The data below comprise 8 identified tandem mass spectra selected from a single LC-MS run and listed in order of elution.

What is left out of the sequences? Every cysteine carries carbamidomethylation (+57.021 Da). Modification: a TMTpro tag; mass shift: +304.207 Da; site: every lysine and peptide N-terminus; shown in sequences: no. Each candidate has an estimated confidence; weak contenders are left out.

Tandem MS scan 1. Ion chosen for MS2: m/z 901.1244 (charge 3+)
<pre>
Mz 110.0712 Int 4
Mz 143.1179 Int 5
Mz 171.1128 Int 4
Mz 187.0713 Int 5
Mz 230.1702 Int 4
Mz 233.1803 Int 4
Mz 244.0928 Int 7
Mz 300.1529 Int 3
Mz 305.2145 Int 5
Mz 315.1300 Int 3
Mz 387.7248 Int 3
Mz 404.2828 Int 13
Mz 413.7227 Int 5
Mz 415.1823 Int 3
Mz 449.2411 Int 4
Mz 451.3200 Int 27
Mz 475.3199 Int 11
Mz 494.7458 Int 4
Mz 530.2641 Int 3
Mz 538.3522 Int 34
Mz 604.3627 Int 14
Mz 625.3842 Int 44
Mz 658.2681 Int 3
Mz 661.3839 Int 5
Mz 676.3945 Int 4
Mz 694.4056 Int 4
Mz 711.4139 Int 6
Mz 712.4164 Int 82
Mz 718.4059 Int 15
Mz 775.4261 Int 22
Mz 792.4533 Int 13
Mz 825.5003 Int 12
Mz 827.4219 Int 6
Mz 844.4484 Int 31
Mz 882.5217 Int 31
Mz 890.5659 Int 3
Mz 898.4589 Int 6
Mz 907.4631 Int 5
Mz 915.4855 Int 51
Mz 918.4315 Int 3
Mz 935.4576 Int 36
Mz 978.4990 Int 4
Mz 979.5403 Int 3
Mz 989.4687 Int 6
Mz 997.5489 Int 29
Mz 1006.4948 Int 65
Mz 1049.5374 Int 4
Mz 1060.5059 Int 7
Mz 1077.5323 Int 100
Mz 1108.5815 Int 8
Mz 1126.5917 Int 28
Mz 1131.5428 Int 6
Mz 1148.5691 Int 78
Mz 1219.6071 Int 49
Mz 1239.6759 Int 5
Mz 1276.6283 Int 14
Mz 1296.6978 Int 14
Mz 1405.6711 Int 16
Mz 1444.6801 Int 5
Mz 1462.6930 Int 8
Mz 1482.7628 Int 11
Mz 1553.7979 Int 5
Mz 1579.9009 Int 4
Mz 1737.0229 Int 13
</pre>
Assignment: VAENGCAAAAGEGLEDGLSSSK (prob. 0.99)
Modifications: only the fixed ones
Protein's organism: Rattus norvegicus
Assigned peaks: 143.12 -> internal GL-CO, 171.11 -> internal GL, 187.07 -> internal GE, 244.09 -> internal EN, 300.15 -> internal EGL, 305.21 -> cleaved tag, 315.13 -> internal AEN, 404.28 -> b1, 415.18 -> internal GLED, 451.32 -> y1, 475.32 -> b2, 538.35 -> y2, 604.36 -> b3, 625.38 -> y3, 694.41 -> y4-H2O, 712.42 -> y4, 718.41 -> b4, 775.43 -> b5, 825.50 -> y5, 882.52 -> y6, 907.46 -> a6, 918.43 -> b6-NH3, 935.46 -> b6, 978.50 -> a7, 979.54 -> y7-H2O, 989.47 -> b7-NH3, 997.55 -> y7, 1006.49 -> b7, 1049.54 -> a8, 1060.51 -> b8-NH3, 1077.53 -> b8, 1108.58 -> y8-H2O, 1126.59 -> y8, 1131.54 -> b9-NH3, 1148.57 -> b9, 1219.61 -> b10, 1239.68 -> y9, 1276.63 -> b11, 1296.70 -> y10, 1405.67 -> b12, 1444.68 -> b13-H2O, 1462.69 -> b13, 1482.76 -> y12, 1553.80 -> y13

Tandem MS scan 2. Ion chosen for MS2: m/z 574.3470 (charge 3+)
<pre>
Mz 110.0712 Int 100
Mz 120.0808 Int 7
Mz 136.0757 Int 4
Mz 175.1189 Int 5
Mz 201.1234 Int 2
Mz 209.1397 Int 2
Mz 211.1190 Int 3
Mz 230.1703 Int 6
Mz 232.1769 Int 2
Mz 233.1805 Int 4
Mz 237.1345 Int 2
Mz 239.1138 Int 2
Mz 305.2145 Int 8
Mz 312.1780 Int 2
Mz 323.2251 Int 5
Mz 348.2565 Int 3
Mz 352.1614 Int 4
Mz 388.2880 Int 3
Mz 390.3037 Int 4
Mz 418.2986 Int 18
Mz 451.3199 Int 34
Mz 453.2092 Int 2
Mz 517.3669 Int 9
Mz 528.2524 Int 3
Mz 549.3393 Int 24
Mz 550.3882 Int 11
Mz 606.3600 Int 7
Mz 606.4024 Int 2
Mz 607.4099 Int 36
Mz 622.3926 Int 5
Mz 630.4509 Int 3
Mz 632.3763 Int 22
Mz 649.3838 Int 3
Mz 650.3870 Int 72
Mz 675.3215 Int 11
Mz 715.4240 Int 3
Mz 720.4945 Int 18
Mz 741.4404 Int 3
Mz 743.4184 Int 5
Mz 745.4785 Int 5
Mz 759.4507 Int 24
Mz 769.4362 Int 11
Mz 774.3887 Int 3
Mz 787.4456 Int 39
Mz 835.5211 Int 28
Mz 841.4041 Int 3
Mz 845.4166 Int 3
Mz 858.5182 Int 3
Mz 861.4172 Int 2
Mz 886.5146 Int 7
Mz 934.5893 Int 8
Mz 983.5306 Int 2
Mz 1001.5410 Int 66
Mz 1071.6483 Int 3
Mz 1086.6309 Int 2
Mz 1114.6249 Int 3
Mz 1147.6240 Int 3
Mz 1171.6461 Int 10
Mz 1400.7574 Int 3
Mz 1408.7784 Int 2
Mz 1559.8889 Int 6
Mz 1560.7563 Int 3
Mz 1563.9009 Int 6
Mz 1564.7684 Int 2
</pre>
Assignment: LMTHVDLGVK (prob. 0.99)
Modifications: only the fixed ones
Protein's organism: Rattus norvegicus
Assigned peaks: 110.07 -> imm. H, 209.14 -> internal HV-CO, 211.12 -> internal TH-CO, 237.13 -> internal HV, 239.11 -> internal TH, 305.21 -> cleaved tag, 352.16 -> internal HVD, 390.30 -> a1, 418.30 -> b1, 451.32 -> y1, 453.21 -> internal THVD, 549.34 -> b2, 550.39 -> y2, 607.41 -> y3, 622.39 -> a3, 632.38 -> b3-H2O, 650.39 -> b3, 720.49 -> y4, 759.45 -> a4, 769.44 -> b4-H2O, 787.45 -> b4, 835.52 -> y5, 858.52 -> a5, 886.51 -> b5, 934.59 -> y6, 983.53 -> b6-H2O, 1001.54 -> b6, 1071.65 -> y7, 1086.63 -> a7, 1114.62 -> b7, 1171.65 -> b8
Probable co-eluting peptide: IVLDNSVFSEHR/3 at m/z 573.98, with 175.12 -> y1, 312.18 -> y2, 517.37 -> b2, 528.25 -> y4, 630.45 -> b3, 675.32 -> y5, 745.48 -> b4, 774.39 -> y6, 861.42 -> y7

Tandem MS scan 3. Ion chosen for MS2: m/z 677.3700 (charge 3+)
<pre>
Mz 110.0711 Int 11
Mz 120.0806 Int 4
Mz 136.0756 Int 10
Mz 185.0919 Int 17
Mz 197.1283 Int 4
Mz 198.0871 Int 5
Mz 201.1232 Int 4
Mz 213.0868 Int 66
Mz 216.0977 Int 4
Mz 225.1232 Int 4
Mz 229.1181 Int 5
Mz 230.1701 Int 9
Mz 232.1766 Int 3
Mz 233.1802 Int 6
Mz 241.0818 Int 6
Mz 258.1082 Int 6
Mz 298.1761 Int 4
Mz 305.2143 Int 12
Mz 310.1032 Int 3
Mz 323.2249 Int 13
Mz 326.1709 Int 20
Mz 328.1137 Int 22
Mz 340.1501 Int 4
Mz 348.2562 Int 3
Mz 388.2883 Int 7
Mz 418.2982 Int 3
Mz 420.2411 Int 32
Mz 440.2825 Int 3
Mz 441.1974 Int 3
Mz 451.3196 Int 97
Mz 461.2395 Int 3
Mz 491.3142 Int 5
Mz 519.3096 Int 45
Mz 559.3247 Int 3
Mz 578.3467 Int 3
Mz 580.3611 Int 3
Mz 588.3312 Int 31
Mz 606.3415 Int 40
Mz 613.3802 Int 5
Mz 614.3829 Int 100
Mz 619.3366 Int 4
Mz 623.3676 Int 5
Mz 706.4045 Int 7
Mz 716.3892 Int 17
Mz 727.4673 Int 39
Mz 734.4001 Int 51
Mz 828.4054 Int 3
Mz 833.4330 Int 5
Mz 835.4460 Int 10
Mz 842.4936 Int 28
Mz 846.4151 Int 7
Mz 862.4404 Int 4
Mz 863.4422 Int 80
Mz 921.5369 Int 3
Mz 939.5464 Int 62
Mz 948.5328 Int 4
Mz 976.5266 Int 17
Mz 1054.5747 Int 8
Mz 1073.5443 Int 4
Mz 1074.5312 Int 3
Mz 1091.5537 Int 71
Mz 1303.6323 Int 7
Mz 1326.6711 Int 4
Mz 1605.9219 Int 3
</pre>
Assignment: DVSQELDPDLYK (prob. 0.99)
Modifications: only the fixed ones
Protein's organism: Rattus norvegicus
Assigned peaks: 136.08 -> imm. Y, 185.09 -> internal DP-CO, 198.09 -> internal SQ-H2O, 201.12 -> internal LD-CO, 213.09 -> internal DP, 216.10 -> internal SQ, 229.12 -> internal LD, 258.11 -> internal QE, 305.21 -> cleaved tag, 326.17 -> internal LDP, 328.11 -> internal DPD, 420.24 -> b1, 441.20 -> internal LDPD, 451.32 -> y1, 491.31 -> a2, 519.31 -> b2, 578.35 -> a3, 588.33 -> b3-H2O, 606.34 -> b3, 614.38 -> y2, 706.40 -> a4, 716.39 -> b4-H2O, 727.47 -> y3, 734.40 -> b4, 835.45 -> a5, 842.49 -> y4, 846.42 -> b5-NH3, 863.44 -> b5, 921.54 -> y5-H2O, 939.55 -> y5, 948.53 -> a6, 976.53 -> b6, 1054.57 -> y6, 1073.54 -> b7-H2O, 1074.53 -> b7-NH3, 1091.55 -> b7, 1303.63 -> b9

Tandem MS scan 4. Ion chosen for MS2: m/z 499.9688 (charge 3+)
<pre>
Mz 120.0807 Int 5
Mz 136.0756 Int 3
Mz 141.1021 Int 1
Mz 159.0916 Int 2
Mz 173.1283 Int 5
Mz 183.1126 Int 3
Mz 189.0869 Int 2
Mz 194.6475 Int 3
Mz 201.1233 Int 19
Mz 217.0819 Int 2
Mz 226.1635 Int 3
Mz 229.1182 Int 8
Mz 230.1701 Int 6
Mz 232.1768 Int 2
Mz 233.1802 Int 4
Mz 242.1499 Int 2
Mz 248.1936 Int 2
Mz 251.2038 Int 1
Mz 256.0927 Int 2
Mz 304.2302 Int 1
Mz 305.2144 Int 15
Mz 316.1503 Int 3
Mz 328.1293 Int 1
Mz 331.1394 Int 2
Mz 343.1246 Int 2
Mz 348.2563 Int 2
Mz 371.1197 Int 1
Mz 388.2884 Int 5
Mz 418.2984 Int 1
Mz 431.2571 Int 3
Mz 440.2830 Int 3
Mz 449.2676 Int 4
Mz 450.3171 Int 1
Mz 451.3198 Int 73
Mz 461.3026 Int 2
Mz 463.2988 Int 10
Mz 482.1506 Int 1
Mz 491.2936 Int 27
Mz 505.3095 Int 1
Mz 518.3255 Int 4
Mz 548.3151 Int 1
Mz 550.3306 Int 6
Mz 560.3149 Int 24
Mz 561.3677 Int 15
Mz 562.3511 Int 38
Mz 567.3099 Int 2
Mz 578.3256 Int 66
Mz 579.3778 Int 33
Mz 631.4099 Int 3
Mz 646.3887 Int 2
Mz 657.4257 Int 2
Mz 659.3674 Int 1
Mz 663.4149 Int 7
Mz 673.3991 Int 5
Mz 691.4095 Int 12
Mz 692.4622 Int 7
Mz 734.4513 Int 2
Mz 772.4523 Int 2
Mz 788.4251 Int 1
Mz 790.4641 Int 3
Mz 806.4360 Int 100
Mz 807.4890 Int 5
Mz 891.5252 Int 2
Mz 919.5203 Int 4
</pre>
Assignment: WSIDLQK (prob. 0.99)
Modifications: only the fixed ones
Protein's organism: Rattus norvegicus
Assigned peaks: 159.09 -> imm. W, 173.13 -> internal SI-CO, 183.11 -> internal SI-H2O, 201.12 -> internal SI, 226.16 -> y1 2+, 229.12 -> internal ID, 242.15 -> internal LQ, 305.21 -> cleaved tag, 316.15 -> internal SID, 451.32 -> y1, 463.30 -> a1, 491.29 -> b1, 550.33 -> a2, 560.31 -> b2-H2O, 561.37 -> y2-H2O, 562.35 -> y2-NH3, 578.33 -> b2, 579.38 -> y2, 663.41 -> a3, 673.40 -> b3-H2O, 691.41 -> b3, 692.46 -> y3, 788.43 -> b4-H2O, 790.46 -> y4-NH3, 806.44 -> b4, 807.49 -> y4, 891.53 -> a5, 919.52 -> b5

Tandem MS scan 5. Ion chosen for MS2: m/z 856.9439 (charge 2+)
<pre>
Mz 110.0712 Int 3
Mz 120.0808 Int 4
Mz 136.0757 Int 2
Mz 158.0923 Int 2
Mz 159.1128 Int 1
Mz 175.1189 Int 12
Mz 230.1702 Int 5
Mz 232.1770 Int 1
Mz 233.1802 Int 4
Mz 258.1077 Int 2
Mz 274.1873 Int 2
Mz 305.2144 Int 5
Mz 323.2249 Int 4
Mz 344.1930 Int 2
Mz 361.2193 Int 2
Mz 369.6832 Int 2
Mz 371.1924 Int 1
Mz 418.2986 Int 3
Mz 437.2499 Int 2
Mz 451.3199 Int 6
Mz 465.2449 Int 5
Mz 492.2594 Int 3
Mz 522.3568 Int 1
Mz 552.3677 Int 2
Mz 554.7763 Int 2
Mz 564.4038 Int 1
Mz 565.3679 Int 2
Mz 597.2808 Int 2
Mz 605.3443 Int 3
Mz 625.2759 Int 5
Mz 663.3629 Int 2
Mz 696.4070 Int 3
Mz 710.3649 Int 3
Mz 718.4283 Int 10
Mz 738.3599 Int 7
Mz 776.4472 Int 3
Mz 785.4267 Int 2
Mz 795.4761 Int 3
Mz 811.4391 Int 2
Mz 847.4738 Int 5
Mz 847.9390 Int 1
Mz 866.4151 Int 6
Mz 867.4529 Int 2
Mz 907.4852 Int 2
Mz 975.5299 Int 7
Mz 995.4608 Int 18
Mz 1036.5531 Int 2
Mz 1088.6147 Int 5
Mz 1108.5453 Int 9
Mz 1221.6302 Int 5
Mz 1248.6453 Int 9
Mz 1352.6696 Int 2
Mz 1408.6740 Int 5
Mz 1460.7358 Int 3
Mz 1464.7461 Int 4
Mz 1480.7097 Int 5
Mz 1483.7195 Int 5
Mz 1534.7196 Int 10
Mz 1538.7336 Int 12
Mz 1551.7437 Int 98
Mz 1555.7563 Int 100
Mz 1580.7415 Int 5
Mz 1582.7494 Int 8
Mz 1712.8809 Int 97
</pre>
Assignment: CCIQELLMSVR (prob. 0.99)
Modifications: only the fixed ones
Protein's organism: Rattus norvegicus
Assigned peaks: 158.09 -> y1-NH3, 175.12 -> y1, 274.19 -> y2, 305.21 -> cleaved tag, 344.19 -> y3-NH3, 361.22 -> y3, 371.19 -> internal IQE, 437.25 -> a1, 465.24 -> b1, 492.26 -> y4, 597.28 -> a2, 605.34 -> y5, 625.28 -> b2, 710.36 -> a3, 718.43 -> y6, 738.36 -> b3, 847.47 -> y7, 847.94 -> p-H2O 2+, 866.42 -> b4, 975.53 -> y8, 995.46 -> b5, 1088.61 -> y9, 1108.55 -> b6, 1221.63 -> b7, 1248.65 -> y10, 1352.67 -> b8, 1712.88 -> p

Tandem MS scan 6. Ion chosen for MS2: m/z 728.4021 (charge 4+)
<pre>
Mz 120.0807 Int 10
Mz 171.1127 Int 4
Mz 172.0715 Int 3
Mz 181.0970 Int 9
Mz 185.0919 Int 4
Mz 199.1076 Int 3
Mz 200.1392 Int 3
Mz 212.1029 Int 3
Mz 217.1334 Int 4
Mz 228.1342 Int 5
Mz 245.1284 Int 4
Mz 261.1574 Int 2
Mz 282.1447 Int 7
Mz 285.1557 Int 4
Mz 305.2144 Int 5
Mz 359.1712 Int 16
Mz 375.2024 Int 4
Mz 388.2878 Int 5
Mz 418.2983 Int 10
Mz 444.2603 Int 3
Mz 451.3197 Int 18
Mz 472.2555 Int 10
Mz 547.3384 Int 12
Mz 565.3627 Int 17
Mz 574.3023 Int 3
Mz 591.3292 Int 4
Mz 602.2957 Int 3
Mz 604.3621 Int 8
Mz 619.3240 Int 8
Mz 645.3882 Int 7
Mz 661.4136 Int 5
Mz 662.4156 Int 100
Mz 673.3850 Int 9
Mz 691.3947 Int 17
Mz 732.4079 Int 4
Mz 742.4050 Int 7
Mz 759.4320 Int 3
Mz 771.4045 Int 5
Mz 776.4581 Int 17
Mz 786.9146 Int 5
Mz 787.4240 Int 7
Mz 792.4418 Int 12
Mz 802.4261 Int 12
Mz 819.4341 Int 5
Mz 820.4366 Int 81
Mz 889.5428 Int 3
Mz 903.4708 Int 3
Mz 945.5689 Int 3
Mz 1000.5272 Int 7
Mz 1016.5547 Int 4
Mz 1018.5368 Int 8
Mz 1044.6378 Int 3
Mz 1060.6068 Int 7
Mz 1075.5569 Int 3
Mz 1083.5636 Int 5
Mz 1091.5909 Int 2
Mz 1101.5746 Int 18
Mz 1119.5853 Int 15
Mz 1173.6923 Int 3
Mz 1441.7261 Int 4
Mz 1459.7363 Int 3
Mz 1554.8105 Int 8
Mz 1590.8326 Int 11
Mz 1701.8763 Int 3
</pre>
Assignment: IEGSEPTTPFNLFIGNLNPNK (prob. 0.99)
Modifications: only the fixed ones
Protein's organism: Rattus norvegicus
Assigned peaks: 120.08 -> imm. F, 171.11 -> internal IG, 172.07 -> internal GN, 181.10 -> internal PT-H2O, 199.11 -> internal PT, 200.14 -> internal NL-CO, 212.10 -> internal NP, 217.13 -> internal PF-CO, 228.13 -> internal NL, 245.13 -> internal PF, 261.16 -> internal LF, 285.16 -> internal IGN, 305.21 -> cleaved tag, 359.17 -> internal PFN, 375.20 -> internal FNL, 418.30 -> b1, 451.32 -> y1, 472.26 -> internal PFNL, 547.34 -> b2, 565.36 -> y2, 604.36 -> b3, 619.32 -> internal PFNLF, 645.39 -> y3-NH3, 662.42 -> y3, 673.39 -> b4-H2O, 691.39 -> b4, 732.41 -> internal PFNLFI, 759.43 -> y4-NH3, 776.46 -> y4, 792.44 -> a5, 802.43 -> b5-H2O, 820.44 -> b5, 889.54 -> y5, 1000.53 -> b7-H2O, 1018.54 -> b7, 1060.61 -> y7, 1091.59 -> a8, 1101.57 -> b8-H2O, 1119.59 -> b8, 1173.69 -> y8, 1459.74 -> b11-H2O, 1590.83 -> b12

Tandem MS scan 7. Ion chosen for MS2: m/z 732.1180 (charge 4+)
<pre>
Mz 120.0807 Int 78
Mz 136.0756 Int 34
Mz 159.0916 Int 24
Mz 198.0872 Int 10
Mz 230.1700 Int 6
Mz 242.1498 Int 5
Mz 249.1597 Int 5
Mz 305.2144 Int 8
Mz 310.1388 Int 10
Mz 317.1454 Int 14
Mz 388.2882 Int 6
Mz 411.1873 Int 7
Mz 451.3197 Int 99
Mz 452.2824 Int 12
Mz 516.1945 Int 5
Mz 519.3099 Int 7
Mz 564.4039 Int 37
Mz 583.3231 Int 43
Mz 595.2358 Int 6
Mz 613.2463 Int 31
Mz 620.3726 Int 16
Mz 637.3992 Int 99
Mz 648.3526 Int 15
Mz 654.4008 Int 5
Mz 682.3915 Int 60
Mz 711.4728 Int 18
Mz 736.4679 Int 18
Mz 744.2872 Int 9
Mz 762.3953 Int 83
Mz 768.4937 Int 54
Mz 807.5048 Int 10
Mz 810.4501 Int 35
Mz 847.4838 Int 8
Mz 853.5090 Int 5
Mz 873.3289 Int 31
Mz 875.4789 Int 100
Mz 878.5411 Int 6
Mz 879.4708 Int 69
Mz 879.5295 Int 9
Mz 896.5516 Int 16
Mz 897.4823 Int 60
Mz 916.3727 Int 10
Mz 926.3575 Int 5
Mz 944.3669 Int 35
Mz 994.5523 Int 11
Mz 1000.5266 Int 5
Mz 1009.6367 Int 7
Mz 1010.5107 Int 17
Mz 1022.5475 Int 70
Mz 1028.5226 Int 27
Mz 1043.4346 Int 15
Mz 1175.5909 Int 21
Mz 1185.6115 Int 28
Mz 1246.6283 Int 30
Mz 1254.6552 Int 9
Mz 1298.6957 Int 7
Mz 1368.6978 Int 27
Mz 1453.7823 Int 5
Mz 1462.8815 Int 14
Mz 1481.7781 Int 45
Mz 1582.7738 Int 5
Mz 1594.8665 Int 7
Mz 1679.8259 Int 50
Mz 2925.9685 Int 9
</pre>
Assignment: FMVQSMFAPPDTSDMEAVWK (prob. 0.99)
Modifications: only the fixed ones
Protein's organism: Rattus norvegicus
Assigned peaks: 120.08 -> imm. F, 159.09 -> imm. W, 305.21 -> cleaved tag, 310.14 -> internal PPD, 411.19 -> internal PPDT, 451.32 -> y1, 452.28 -> b1, 516.19 -> internal PDTSD, 583.32 -> b2, 613.25 -> internal PPDTSD, 620.37 -> y2-NH3, 637.40 -> y2, 654.40 -> a3, 682.39 -> b3, 736.47 -> y3, 807.50 -> y4, 810.45 -> b4, 879.47 -> b5-H2O, 897.48 -> b5, 1000.53 -> a6, 1010.51 -> b6-H2O, 1028.52 -> b6, 1175.59 -> b7, 1246.63 -> b8, 1582.77 -> y11, 1679.83 -> y12

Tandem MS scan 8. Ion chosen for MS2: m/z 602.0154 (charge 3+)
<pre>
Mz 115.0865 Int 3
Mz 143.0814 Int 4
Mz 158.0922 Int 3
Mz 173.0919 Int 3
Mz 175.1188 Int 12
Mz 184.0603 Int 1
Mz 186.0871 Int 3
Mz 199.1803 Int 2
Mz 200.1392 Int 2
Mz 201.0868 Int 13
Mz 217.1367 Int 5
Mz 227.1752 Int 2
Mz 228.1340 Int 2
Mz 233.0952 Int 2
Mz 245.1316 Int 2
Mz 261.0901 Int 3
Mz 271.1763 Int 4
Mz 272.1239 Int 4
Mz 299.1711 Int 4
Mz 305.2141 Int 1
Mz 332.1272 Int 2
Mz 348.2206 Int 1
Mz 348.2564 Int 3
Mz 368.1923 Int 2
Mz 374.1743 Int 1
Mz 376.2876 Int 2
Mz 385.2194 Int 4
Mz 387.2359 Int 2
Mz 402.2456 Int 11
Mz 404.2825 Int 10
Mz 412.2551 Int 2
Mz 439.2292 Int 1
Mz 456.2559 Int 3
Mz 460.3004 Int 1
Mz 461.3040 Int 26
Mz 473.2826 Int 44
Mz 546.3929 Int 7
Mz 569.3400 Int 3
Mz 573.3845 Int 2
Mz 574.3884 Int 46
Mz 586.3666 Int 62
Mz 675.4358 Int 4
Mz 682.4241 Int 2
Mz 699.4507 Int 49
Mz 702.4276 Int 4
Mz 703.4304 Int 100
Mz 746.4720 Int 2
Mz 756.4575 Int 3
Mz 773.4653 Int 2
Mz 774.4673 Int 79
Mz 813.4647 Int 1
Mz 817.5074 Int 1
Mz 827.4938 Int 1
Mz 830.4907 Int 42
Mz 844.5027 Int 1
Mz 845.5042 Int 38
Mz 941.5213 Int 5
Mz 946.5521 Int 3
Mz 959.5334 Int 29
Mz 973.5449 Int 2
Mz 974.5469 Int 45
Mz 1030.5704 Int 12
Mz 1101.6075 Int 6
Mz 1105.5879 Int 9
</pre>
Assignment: VGIEAAEMLLANLR (prob. 0.99)
Modifications: only the fixed ones
Protein's organism: Rattus norvegicus
Assigned peaks: 115.09 -> internal AA-CO, 143.08 -> internal AA, 158.09 -> y1-NH3, 173.09 -> internal EA-CO, 175.12 -> y1, 186.09 -> internal AN, 199.18 -> internal LL-CO, 200.14 -> internal NL-CO, 201.09 -> internal EA, 217.14 -> internal ML-CO, 227.18 -> internal LL, 228.13 -> internal NL, 233.10 -> internal EM-CO, 245.13 -> internal ML, 261.09 -> internal EM, 271.18 -> y2-NH3, 272.12 -> internal EAA, 299.17 -> internal LAN, 305.21 -> cleaved tag, 332.13 -> internal AEM, 374.17 -> internal EML, 376.29 -> a1, 385.22 -> y3-NH3, 402.25 -> y3, 404.28 -> b1, 412.26 -> internal LLAN, 456.26 -> y4-NH3, 461.30 -> b2, 473.28 -> y4, 546.39 -> a3, 569.34 -> y5-NH3, 574.39 -> b3, 586.37 -> y5, 675.44 -> a4, 682.42 -> y6-NH3, 699.45 -> y6, 703.43 -> b4, 746.47 -> a5, 756.46 -> b5-H2O, 774.47 -> b5, 813.46 -> y7-NH3, 817.51 -> a6, 827.49 -> b6-H2O, 830.49 -> y7, 845.50 -> b6, 941.52 -> y8-H2O, 946.55 -> a7, 959.53 -> y8, 974.55 -> b7, 1030.57 -> y9, 1101.61 -> y10, 1105.59 -> b8

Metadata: The origin of the sample is Rattus norvegicus. Conditions of this sample: material: hippocampus; time: aged (70 weeks old at start); tmt mix: ethanol gavage and water gavage rats; fraction: 14. Proteins were proteolysed with trypsin. The measurements were made on Q Exactive HF.